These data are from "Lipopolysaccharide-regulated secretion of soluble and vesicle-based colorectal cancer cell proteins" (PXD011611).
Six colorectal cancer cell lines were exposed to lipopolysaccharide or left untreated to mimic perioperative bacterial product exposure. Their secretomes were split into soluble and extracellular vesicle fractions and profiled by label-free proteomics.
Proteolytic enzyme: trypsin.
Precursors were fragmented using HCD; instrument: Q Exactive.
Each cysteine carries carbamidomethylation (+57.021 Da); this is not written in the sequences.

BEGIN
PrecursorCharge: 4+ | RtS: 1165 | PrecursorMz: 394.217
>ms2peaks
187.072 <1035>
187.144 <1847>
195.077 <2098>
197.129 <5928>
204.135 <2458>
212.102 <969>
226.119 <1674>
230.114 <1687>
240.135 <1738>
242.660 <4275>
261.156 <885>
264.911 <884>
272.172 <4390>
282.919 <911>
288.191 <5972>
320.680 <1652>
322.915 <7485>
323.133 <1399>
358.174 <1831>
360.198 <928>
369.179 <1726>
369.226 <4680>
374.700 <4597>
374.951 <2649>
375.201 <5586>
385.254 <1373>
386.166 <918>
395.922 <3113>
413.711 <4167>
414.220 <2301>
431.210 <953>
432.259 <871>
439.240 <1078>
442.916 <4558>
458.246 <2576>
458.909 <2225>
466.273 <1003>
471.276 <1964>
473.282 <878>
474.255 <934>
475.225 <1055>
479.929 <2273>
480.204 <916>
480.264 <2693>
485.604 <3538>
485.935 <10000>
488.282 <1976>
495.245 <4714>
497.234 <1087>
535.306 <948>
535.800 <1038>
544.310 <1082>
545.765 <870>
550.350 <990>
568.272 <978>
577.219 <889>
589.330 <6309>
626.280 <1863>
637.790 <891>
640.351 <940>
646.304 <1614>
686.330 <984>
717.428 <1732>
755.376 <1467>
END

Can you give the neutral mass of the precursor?
1572.839 Da, found by subtracting 1.00728 from the m/z and multiplying the difference by 4.

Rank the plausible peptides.
TQEKEQIKTLNNK
Confidence: fairly high
Next best: n/a

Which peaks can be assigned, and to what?
y2 = 261.16, y3 = 375.20, y4 = 488.28, y5 = 589.33, y6 = 717.43, y9++ = 544.31, b2 = 230.11, y3-NH3 = 358.17, y8-NH3++ = 471.28, y9-H2O++ = 535.31, y9-NH3++ = 535.80, b2-H2O = 212.10

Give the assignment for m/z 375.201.
m/z 375.201 is identified as y3, representing the last 3 residues (NNK), charge 1+.

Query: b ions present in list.
b2.